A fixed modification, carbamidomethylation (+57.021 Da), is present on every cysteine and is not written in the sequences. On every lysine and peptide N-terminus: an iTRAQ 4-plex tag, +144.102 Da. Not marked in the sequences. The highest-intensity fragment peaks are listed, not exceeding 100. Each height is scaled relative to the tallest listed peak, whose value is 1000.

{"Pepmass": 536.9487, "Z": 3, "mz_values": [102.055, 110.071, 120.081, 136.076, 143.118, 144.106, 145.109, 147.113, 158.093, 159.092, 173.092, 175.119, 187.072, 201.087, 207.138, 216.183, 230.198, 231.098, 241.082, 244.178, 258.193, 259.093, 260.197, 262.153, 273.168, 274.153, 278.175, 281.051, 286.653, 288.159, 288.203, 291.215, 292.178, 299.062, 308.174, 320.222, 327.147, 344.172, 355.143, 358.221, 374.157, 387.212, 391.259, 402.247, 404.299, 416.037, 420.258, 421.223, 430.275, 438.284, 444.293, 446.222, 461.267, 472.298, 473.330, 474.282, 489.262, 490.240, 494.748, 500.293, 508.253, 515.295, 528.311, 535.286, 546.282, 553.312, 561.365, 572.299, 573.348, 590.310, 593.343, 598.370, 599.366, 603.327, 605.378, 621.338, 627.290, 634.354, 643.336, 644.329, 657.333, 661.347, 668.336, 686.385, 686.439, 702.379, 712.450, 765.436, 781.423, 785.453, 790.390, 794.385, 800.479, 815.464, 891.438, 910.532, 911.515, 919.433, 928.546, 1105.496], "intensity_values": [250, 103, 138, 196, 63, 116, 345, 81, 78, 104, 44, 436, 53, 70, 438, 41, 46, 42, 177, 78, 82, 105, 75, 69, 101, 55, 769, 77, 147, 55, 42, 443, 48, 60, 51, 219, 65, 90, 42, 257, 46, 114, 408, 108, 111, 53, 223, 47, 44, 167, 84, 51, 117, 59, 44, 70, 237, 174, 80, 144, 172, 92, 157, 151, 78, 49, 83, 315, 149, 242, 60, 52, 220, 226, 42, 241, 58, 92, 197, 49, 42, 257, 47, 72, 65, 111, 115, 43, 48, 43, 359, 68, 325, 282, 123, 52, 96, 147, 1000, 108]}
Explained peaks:
- y1, 291.215
- intact tag, 145.109
- imm. E, 102.055
- b4, 621.338
- b4-H2O, 603.327
- y2, 420.258
- b3-H2O, 490.240
- b3, 508.253
- y3, 535.286
- imm. F, 120.081
- y6, 891.438
- y2-H2O, 402.247
- y4, 634.354
- y7^2, 494.748
- y5, 794.385
- a4, 593.343
- b1, 274.153
- y6^2, 446.222
- b2, 421.223
- y10^2, 668.336
Candidates:
1. EFSLPPCVDEK: fairly high, 90%
Modified residues: only the fixed ones | Theoretical neutral mass: 1607.8109 Da | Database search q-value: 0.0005 | Protein: Outer dense fiber protein 1 (Odf1, Q61999) | Location: 160-170 | Measured neutral mass: 1607.824 Da | Order not shown by the fragments: none

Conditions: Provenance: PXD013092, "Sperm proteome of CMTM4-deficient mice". Organism: Mus musculus. The sample: material: sperm; itraq mix: Cmtm4 knockout and wild type. Proteins were subjected to digestion with trypsin. Spectrometer: Q Exactive.